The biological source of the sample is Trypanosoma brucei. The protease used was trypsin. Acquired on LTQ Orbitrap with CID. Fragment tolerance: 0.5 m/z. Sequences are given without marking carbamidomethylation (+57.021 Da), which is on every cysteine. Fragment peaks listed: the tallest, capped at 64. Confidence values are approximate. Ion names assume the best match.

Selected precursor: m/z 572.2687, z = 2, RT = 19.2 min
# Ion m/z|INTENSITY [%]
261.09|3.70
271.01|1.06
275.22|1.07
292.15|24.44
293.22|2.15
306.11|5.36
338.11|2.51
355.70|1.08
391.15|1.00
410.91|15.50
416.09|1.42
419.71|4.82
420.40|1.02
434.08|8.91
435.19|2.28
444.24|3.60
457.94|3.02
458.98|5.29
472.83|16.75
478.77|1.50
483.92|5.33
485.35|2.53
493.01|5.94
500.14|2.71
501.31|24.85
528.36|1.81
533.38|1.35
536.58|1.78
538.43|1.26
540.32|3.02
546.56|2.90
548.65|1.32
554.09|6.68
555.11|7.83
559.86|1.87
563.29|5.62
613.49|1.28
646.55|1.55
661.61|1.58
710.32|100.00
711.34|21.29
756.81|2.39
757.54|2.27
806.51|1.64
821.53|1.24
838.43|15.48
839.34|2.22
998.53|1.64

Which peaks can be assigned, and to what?
338.11 → y2 +YR
485.35 → y3 +M[Oxidation]
710.32 → y5 +PQ
838.43 → y6 +Q
419.71 → y6^2+
501.31 → y7^2+ +Y
306.11 → b3 +AAY
434.08 → b4 +Q
563.29 → precursor-H2O^2+
435.19 → b4 M+1
711.34 → y5 M+1
839.34 → y6 M+1

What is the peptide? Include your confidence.
1. AAYQPQM[Oxidation]YR (prob. 99%)

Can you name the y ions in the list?
y2, y3, y5, y6 and y7.

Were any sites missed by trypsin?
There are none.

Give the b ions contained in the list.
b3 and b4.